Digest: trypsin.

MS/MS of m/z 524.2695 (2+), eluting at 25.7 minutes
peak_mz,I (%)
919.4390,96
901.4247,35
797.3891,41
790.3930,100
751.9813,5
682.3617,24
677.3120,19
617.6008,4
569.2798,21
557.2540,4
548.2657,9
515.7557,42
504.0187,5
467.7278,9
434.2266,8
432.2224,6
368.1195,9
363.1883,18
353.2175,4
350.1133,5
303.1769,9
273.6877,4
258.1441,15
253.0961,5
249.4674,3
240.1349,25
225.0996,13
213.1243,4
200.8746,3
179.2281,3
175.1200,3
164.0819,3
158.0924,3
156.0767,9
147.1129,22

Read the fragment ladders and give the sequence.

Neutral mass 1046.524 Da (precursor m/z 524.2695, 2+).

We read the y series from the C-terminus, starting from water plus a proton (19.018):
y1 147.1129: +128.0951 = K
y3 363.1883: +216.0754 = a gap that fits C + L/I, or D + T, or E + S (order open)
y4 434.2266: +71.0383 = A
y5 548.2657: +114.0391 = N
y6 677.3120: +129.0463 = E
y7 790.3930: +113.0810 = L/I
y8 919.4390: +129.0460 = E
MH+ exceeds the last y ion by 128.09, corresponding to K

Here is the b series, read from the N-terminus and starting from a proton (1.007):
b2 258.1441: +257.1368 = a gap that fits E + K, or R + T (order open)
b? 901.4247: +643.2806 = a stretch of undetermined residues
Subtract the last b ion from the whole peptide (MH+, less water): 128.10 = K

These steps get as far as KELENA[216.0754 Da]K, leaving the gaps open. Any L could be I.

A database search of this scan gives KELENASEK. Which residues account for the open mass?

Gap 216.0754 -> SE (216.075)
Calculated mass 1046.524 Da; observed 1046.524 Da.

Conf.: 0.99
Fragment annotation: 147.1129: y1, 240.1349: b2-H2O, 258.1441: b2, 353.2175: b3-H2O, 363.1883: y3, 434.2266: y4, 515.7557: precursor-NH3^2, 548.2657: y5, 677.3120: y6, 790.3930: y7, 901.4247: b8, 919.4390: y8
Probable second peptide in the scan: NHDLHEQR (2+, m/z 524.75): 175.1200: y1, 303.1769: y2, 432.2224: y3, 569.2798: y4, 682.3617: y5, 797.3891: y6